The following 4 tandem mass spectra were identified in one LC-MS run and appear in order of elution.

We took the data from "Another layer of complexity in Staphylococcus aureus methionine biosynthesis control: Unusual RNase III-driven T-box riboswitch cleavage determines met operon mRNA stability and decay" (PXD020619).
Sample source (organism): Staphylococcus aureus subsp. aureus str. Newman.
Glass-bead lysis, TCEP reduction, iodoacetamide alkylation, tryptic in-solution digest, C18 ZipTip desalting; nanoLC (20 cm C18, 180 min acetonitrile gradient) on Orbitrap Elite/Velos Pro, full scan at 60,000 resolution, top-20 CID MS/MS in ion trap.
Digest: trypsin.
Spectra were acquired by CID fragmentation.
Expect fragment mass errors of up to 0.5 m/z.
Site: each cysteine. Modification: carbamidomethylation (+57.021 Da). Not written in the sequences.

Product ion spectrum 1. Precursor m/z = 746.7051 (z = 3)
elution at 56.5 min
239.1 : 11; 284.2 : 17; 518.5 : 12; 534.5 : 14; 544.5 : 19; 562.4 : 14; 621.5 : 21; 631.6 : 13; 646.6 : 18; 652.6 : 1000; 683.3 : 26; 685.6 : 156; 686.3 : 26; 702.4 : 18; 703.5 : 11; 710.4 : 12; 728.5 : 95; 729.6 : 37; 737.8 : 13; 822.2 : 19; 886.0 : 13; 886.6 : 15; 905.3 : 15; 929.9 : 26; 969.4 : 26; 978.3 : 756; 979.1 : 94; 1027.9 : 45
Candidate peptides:
* ALVPSGASTGEHEAVELRDGDK, probability 90%
Intensity explained: 80%
Assignments: 652.6: y19+++, 683.3: b8, 685.6: y20+++, 686.3: y6-NH3, 929.9: y18++, 978.3: y19++, 1027.9: y20++

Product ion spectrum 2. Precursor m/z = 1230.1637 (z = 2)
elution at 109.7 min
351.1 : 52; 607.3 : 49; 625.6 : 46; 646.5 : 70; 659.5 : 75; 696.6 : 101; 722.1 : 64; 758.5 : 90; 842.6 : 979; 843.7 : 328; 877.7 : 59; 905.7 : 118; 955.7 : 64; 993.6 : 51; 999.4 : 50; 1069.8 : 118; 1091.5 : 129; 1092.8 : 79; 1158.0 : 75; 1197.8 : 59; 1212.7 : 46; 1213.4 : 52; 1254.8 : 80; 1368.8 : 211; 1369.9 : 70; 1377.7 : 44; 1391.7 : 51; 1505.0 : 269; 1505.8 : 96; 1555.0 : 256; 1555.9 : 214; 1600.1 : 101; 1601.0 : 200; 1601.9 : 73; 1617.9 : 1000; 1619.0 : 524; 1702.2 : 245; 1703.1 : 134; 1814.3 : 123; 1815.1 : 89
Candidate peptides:
* KIGMTQVFGENGELIPVTVVEAK, probability 90%
Intensity explained: 88%
Assignments: 646.5: y6, 659.5: b6, 696.6: b13++, 758.5: b7, 842.6: y8, 843.7: y8 isotope, 877.7: a8, 905.7: b8, 955.7: y9, 1091.5: b10, 1197.8: y11, 1254.8: y12, 1368.8: y13, 1369.9: y13 isotope, 1391.7: b13, 1505.0: b14, 1505.8: b14 isotope, 1555.0: y15, 1555.9: y15 isotope, 1600.1: b15-H2O, 1601.0: b15-NH3, 1601.9: b15-NH3 isotope, 1617.9: b15, 1619.0: b15 isotope, 1702.2: y16, 1703.1: y16 isotope, 1814.3: b17

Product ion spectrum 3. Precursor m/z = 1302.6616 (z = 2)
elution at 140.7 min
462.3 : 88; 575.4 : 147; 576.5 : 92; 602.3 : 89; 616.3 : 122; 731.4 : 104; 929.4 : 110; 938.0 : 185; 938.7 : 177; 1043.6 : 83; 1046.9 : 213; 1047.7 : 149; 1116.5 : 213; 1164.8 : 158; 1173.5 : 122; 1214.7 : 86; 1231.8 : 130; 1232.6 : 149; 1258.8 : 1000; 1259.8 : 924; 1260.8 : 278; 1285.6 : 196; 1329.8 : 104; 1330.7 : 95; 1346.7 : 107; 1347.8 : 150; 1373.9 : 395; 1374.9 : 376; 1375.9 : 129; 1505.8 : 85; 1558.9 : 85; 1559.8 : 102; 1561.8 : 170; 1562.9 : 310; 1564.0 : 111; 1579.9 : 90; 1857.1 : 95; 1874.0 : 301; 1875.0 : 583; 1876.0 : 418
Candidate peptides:
* FLILDEPTNGMDPDGSIDVLTTIK, probability 90%
Intensity explained: 57%
Assignments: 462.3: y4, 575.4: y5, 602.3: b5, 731.4: b6, 1043.6: b9, 1046.9: y10, 1047.7: y10 isotope, 1116.5: y21++, 1214.7: b11-NH3, 1231.8: b11, 1258.8: y12, 1259.8: y12 isotope, 1346.7: b12, 1373.9: y13, 1374.9: y13 isotope, 1558.9: b14, 1559.8: b14 isotope, 1561.8: y15, 1857.1: y18-NH3, 1874.0: y18

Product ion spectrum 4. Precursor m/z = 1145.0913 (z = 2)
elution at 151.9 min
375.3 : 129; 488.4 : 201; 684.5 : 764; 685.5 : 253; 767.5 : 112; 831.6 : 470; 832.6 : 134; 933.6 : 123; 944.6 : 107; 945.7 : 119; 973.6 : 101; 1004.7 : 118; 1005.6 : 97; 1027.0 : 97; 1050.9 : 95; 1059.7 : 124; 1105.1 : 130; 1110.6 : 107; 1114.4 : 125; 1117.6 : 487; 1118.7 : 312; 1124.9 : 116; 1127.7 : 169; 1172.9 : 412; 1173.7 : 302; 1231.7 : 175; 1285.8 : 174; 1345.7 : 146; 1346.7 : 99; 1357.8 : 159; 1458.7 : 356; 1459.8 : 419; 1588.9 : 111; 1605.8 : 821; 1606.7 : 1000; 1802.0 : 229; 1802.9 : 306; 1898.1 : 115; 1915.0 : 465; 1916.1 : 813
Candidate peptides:
* DALEVFEEAINNIM[Oxidation]PVLEVK, probability 90%
Intensity explained: 75%
Assignments: 375.3: y3, 488.4: y4, 684.5: y6, 685.5: y6 isotope, 831.6: y7, 832.6: y7 isotope, 933.6: b8, 944.6: y8, 1004.7: b9, 1005.6: b9 isotope, 1117.6: b10, 1118.7: b10 isotope, 1172.9: y10, 1173.7: y10 isotope, 1231.7: b11, 1285.8: y11, 1345.7: b12, 1346.7: b12 isotope, 1458.7: b13, 1588.9: b14-NH3, 1605.8: b14, 1606.7: b14 isotope, 1802.0: b16, 1802.9: b16 isotope, 1898.1: b17-NH3, 1915.0: b17